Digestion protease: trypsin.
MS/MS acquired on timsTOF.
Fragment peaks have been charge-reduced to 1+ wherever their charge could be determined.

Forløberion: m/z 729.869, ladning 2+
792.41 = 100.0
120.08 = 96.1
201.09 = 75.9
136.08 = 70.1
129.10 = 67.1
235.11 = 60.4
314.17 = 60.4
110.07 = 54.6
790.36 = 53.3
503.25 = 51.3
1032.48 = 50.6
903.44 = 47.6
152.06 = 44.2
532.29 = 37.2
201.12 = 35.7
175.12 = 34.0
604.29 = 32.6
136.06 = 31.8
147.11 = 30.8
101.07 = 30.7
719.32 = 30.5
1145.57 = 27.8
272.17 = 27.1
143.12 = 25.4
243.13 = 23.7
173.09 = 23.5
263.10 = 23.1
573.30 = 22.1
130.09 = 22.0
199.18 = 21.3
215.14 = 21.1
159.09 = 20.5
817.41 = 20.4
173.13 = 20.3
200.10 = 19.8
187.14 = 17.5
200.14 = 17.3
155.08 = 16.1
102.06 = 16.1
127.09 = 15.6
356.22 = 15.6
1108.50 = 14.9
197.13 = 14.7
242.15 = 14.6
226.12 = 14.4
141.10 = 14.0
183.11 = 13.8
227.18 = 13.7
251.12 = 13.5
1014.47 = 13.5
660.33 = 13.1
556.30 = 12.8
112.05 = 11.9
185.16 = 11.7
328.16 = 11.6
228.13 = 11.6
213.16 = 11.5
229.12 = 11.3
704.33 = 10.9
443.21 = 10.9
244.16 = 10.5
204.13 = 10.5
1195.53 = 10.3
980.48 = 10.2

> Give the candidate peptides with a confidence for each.
- AEILEIADTPSGDK	99%

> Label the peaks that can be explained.
imm. E	102.06
y1-H2O	129.10
y1-NH3	130.09
y1	147.11
a2	173.09
b2	201.09
b3	314.17
internal-EIL	356.22
y5	503.25
b5	556.30
y6	604.29
y7	719.32
y8	790.36
y9	903.44
y10-H2O	1014.47
y10	1032.48
y11	1145.57

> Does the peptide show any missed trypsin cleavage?
Zero.